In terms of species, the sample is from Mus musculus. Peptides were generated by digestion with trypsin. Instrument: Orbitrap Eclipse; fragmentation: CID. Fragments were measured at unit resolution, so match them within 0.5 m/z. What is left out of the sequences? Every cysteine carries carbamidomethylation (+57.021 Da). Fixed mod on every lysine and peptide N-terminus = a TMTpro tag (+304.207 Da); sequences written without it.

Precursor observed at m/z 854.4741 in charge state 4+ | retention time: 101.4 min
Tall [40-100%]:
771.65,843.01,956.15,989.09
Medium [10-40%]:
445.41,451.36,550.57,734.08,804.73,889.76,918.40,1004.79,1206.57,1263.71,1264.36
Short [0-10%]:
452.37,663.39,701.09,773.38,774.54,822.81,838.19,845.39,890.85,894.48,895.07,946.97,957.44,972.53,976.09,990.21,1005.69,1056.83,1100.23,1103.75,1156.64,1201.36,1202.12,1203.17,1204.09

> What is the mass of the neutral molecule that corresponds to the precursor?
3413.867 Da, the result of (m/z minus 1.00728) times 4.

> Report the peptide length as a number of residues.
Peptide length = 25 residues.

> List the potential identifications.
RDYVDHVSQVEPVDGVVLVDPELVK, confident, 99%

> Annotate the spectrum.
445.41  y5++
451.36  y1
452.37  y1 isotope
550.57  y2
663.39  y3
734.08  b17+++
771.65  b18+++
804.73  b19+++
843.01  b20+++
889.76  y5
890.85  y5 isotope
918.40  b22+++
956.15  b23+++
972.53  b14++
989.09  b24+++
1004.79  y6
1005.69  y6 isotope
1100.23  b17++
1103.75  y7
1156.64  b18++
1206.57  b19++
1263.71  b20++

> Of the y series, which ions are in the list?
y1, y2, y3, y5, y6 and y7.

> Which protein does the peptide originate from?
S-arrestin (Sag, P20443), residues 30 to 54.